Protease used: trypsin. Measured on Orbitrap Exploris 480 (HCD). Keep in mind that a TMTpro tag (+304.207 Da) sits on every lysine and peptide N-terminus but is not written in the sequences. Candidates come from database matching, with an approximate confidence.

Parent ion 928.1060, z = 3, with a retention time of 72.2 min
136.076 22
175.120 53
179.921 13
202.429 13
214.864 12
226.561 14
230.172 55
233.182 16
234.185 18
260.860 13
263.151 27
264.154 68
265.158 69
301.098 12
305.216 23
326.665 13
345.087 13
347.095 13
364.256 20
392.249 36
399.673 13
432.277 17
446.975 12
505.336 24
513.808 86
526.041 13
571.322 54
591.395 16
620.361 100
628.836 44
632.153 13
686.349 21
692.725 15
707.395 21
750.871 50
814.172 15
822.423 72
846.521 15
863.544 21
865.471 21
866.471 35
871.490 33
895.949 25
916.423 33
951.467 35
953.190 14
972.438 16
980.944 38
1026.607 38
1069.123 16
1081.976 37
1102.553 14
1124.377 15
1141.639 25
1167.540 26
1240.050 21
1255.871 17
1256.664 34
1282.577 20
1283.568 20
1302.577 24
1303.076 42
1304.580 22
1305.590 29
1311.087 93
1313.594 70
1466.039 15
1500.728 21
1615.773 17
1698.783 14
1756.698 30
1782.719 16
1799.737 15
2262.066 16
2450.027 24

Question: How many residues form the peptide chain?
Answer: 18 amino acid residues.

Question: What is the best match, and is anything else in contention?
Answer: SLDSDESEDEDDDYQQKR
Match probability: 0.99

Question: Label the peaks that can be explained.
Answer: 620.36 is b3+; 513.81 is y5++; 822.42 is b5+; 571.32 is y6++; 175.12 is y1+; 750.87 is y9++; 628.84 is y7++; 1026.61 is y5+; 980.94 is y13++; 1081.98 is y15++; 392.25 is b1+; 951.47 is b6+; 1256.66 is y7+; 916.42 is y12++; 1756.70 is b13+; 1167.54 is b8+; 1141.64 is y6+; 505.34 is b2+; 305.22 is intact tag; 136.08 is imm(Y); 1500.73 is y9+; 686.35 is y8++; 707.40 is b4+; 863.54 is y4+; 364.26 is a1+; 1282.58 is b9+; 1615.77 is y10+; 432.28 is y4++; 972.44 is y13-NH3++; 846.52 is y4-NH3+